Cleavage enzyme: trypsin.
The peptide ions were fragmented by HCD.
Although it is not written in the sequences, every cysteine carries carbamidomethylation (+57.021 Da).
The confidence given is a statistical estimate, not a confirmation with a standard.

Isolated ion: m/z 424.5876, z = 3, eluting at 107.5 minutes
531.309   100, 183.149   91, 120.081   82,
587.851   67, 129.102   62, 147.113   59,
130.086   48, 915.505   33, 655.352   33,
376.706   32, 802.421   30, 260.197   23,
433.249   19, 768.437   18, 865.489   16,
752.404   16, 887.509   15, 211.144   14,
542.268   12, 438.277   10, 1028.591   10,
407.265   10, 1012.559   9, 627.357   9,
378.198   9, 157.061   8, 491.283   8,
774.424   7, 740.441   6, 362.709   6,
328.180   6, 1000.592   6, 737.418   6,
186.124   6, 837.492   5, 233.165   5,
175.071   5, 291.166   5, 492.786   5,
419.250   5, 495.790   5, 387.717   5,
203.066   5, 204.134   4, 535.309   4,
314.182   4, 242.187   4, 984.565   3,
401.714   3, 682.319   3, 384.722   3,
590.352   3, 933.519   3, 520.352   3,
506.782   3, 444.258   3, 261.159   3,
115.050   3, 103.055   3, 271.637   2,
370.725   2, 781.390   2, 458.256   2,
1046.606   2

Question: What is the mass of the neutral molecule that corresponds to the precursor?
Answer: That works out to 1270.741 Da: (m/z − 1.00728) × 3.

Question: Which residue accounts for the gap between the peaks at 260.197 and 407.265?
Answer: Gap of 147.068 observed, consistent with residue mass 147.068 for phenylalanine (F).

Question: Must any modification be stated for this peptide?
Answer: No, there is none to report.

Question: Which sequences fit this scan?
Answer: PIADRAQIFLK, 0.99

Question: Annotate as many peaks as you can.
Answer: {"imm F": 120.08, "y(1)-H2O": 129.10, "y(1)-NH3": 130.09, "y(1)": 147.11, "a(2)": 183.15, "y(3)²⁺": 204.13, "b(2)": 211.14, "int. IF-CO": 233.17, "y(2)-H2O": 242.19, "y(2)": 260.20, "int. IF": 261.16, "b(7)²⁺": 376.71, "y(3)": 407.27, "b(8)²⁺": 433.25, "y(7)²⁺": 438.28, "y(8)²⁺": 495.79, "b(9)²⁺": 506.78, "y(4)": 520.35, "y(9)²⁺": 531.31, "y(10)²⁺": 587.85, "b(7)": 752.40, "a(8)": 837.49, "b(8)": 865.49, "a(9)": 984.57, "b(9)": 1012.56}

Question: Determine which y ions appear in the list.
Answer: y1, y2, y3, y4, y7, y8, y9 and y10.

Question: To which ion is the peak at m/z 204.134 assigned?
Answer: At m/z 204.134: y(3)²⁺, corresponding to the last 3 residues (FLK), charge 2+.